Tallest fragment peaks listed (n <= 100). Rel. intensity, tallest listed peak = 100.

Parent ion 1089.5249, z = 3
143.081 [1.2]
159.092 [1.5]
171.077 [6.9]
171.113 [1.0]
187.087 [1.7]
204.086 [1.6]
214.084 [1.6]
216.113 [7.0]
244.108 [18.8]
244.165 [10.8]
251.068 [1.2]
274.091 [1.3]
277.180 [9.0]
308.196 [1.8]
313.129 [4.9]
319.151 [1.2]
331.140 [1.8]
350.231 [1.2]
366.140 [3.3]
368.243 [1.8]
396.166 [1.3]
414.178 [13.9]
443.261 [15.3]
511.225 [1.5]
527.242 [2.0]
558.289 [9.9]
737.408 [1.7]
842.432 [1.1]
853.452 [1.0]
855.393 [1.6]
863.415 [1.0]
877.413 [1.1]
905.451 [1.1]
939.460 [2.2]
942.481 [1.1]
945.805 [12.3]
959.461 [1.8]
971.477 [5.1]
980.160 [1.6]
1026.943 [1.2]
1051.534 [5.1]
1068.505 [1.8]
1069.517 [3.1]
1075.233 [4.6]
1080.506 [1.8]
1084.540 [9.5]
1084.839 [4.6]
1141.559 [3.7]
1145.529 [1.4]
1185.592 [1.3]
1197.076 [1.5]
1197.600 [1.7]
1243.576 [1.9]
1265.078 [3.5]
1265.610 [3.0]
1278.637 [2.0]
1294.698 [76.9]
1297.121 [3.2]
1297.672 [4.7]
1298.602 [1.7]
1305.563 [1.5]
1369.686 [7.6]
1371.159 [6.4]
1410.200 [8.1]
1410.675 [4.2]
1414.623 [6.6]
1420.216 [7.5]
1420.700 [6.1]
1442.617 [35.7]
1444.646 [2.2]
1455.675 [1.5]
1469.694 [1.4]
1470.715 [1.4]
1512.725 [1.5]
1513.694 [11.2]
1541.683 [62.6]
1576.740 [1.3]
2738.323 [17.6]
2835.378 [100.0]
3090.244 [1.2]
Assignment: GWSTPPIC(+57.02)SFTK(+27.99)GEC(+57.02)HVPILEANVDAQPK (35%)
Interpreted peaks: imm. W (159.092), a2 (216.113), b2 (244.108), y2 (244.165), int(PPI) (308.196), b3-H2O (313.129), b3 (331.140), b4-H2O (414.178), y4 (443.261), b5-H2O (511.225), y5 (558.289), y8 (842.432), y9 (971.477), b18-NH3(2+) (1026.943), y12 (1294.698), y24 (2738.323), y25 (2835.378)

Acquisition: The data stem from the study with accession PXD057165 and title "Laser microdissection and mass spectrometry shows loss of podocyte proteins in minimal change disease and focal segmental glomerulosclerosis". The sample comes from Homo sapiens. Sample details: material: kidney glomeruli (laser-microdissected, FFPE biopsy); clinical group: membranous nephropathy. Protease for the digest: trypsin. These spectra were measured on Q Exactive.